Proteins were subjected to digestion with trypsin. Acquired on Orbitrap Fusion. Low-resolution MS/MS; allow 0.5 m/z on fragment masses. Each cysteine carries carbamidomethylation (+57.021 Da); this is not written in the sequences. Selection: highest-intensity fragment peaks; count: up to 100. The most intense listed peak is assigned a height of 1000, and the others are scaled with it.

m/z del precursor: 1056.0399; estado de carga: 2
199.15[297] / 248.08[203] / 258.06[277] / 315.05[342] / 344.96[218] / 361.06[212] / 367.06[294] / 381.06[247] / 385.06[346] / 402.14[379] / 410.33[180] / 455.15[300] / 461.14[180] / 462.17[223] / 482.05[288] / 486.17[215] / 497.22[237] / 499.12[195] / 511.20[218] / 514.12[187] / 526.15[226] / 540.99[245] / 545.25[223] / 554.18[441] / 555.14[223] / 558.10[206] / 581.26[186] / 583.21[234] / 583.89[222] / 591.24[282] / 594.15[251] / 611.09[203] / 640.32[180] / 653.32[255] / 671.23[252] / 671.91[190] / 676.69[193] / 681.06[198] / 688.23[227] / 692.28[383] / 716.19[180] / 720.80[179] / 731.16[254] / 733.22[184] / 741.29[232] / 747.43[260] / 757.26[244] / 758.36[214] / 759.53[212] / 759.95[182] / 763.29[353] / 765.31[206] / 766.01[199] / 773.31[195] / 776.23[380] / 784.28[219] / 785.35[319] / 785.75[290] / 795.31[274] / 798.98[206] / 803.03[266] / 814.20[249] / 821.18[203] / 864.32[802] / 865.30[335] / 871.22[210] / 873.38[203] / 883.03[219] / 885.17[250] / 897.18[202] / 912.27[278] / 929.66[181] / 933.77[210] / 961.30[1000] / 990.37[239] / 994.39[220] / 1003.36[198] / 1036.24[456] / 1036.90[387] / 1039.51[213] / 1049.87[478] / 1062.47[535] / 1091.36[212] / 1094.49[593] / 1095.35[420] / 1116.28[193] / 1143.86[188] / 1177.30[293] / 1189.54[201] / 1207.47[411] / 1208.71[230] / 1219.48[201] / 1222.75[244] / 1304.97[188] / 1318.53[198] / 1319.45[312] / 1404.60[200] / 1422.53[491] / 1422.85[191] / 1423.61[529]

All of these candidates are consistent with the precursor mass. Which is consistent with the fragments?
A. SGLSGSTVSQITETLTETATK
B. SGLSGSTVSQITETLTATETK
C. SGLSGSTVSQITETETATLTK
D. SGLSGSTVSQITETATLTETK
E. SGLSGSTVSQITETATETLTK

Option E.

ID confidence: 0.99
Annotation:
y2: 248.08
b3: 258.06
b4: 344.96
y3: 361.06
b5: 402.14
a6: 461.14
y4: 462.17
y5: 591.24
b8-H2O: 671.23
y6: 692.28
y7: 763.29
b9: 776.23
y8: 864.32
y8 isotope: 865.30
y10: 1094.49
y10 isotope: 1095.35
y11-H2O: 1189.54
y11: 1207.47
y12-NH3: 1318.53
y13-H2O: 1404.60
y13: 1422.53